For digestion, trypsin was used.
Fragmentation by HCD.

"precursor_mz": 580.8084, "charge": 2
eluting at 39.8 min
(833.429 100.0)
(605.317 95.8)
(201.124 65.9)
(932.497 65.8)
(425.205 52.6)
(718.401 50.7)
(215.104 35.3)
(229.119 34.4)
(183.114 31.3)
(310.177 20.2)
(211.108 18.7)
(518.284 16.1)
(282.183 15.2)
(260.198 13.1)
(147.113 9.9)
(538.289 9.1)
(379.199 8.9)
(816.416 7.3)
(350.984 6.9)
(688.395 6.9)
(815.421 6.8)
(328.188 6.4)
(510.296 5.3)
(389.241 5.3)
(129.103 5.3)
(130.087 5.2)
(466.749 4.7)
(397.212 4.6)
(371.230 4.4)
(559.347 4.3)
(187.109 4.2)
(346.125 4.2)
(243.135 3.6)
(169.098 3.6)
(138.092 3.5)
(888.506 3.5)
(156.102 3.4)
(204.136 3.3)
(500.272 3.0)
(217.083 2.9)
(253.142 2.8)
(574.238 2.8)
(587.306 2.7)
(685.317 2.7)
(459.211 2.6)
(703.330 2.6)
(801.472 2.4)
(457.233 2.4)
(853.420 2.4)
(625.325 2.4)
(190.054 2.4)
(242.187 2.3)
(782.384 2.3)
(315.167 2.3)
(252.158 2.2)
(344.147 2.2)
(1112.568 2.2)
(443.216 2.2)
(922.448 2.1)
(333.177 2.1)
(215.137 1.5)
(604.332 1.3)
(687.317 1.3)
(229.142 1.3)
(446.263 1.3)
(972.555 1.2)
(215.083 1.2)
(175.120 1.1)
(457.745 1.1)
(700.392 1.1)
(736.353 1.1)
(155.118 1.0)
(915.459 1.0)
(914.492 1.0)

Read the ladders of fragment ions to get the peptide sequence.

From precursor m/z 580.8084 and charge 2+, the neutral mass comes to 1159.602 Da.

Series: y; read from: C-terminus; start: water plus a proton (19.018):
y1 147.113: +128.095 = K
y2 260.198: +113.085 = L/I
y3 389.241: +129.043 = E
y4 518.284: +129.043 = maybe E
y5 605.317: +87.033 = S
y6 718.401: +113.084 = L/I
y7 833.429: +115.028 = D
y8 932.497: +99.068 = V
Delta (MH+ - last y): 228.11 = a gap that may be D + L/I, or E + V, or M + P (this step gives no order)

In the b series, reading runs from the N-terminus and begins at a proton (1.007):
b2 229.119: +228.112 = a gap that may be D + L/I, or E + V, or M + P (this step gives no order)
b3 328.188: +99.069 = V
b4 443.216: +115.028 = D

Result: {228.112}VDLS{129.043}ELK, incomplete where a mass is shown. Each L may be isoleucine.

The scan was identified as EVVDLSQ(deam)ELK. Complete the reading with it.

EV accounts for the 228.112 gap (calc. 228.111).
Q(deam) accounts for the 129.043 gap (calc. 129.043).
The whole peptide comes to 1159.597 Da, against 1159.602 measured.

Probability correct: 0.99
Fragment annotation:
ion	m/z
y1	147.113
y2	260.198
y3	389.241
y4	518.284
y5	605.317
y6	718.401
y7	833.429
y8	932.497
y8^2	466.749
b2	229.119
b3	328.188
b4	443.216
y1-H2O	129.103
y1-NH3	130.087
y2-H2O	242.187
y3-H2O	371.230
y4-H2O	500.272
y5-H2O	587.306
y6-H2O	700.392
y7-H2O	815.421
y8-H2O	914.492
y8-H2O^2	457.745
b2-H2O	211.108
b3-H2O	310.177
b4-H2O	425.205
b5-H2O	538.289
b6-H2O	625.325
a2	201.124
internal-VD-CO	187.109
internal-VD	215.104
internal-SQ(deam)	217.083
internal-EL	243.135
internal-SQ(deam)E	346.125
internal-LSQ(deam)E	459.211